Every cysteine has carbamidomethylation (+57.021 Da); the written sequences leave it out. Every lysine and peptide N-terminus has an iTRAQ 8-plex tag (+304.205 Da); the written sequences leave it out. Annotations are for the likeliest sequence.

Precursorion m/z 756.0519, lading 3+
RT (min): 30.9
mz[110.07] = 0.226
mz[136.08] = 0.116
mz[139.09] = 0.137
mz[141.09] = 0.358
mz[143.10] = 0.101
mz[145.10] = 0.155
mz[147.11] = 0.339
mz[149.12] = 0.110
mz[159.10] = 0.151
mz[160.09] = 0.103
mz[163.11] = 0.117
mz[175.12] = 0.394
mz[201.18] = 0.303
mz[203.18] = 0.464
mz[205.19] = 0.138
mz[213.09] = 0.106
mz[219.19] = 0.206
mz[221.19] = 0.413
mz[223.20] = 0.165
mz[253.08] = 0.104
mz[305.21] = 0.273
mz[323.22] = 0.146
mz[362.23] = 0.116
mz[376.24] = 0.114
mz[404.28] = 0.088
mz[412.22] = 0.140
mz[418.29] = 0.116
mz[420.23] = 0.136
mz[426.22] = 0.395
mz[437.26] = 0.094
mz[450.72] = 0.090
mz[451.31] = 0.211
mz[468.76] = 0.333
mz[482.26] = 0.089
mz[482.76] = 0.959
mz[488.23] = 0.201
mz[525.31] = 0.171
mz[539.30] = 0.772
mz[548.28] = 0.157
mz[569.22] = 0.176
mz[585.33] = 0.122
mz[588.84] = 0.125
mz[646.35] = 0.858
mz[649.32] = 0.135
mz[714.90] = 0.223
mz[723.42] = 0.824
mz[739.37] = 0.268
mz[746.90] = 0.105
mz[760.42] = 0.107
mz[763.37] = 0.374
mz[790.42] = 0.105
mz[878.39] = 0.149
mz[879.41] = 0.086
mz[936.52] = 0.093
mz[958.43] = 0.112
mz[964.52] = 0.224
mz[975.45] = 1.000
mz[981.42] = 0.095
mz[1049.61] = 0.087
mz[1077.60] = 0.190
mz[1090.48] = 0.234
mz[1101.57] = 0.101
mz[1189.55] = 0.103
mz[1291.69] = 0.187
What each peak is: 175.12 (y1 +R); 548.28 (y5); 649.32 (y6 +T); 763.37 (y7 +N); 878.39 (y8 +D); 975.45 (y9 +P); 488.23 (y9 2+); 1090.48 (y10 +D); 1189.55 (y11 +V); 426.22 (b4 2+); 964.52 (b5 +L); 482.76 (b5 2+); 1077.60 (b6 +L); 539.30 (b6 2+); 588.84 (b7 2+ +V); 1291.69 (b8 +D); 646.35 (b8 2+); 958.43 (y9-NH3); 936.52 (a5); 1049.61 (a6); 213.09 (int(DP))
Ranked matches:
- RETCLLVDPDNTSASQR (very high, 99%)
Mods: only the fixed ones; Molecular formula: C85[13C]7H156N29[15N]O34S; Explained intensity: 46%; Cleavages seen: 10 of 16; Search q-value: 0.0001; Source protein: Aminopeptidase (C7M84_007121, A0A3R7P3F9); Residues: 283-299; Species: Penaeus vannamei; Precursor neutral mass: 2265.134 Da

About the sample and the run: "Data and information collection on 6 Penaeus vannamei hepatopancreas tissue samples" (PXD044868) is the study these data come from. Sample species: Penaeus vannamei. Hepatopancreas protein extraction, iTRAQ labelling of pooled subgroups (3 per group), LC-MS/MS on a Q Exactive HF. The sample: material: hepatopancreas; treatment: white spot syndrome virus infection; time: 12 h post infection. Cleaved with trypsin. Acquisition instrument: Q Exactive HF.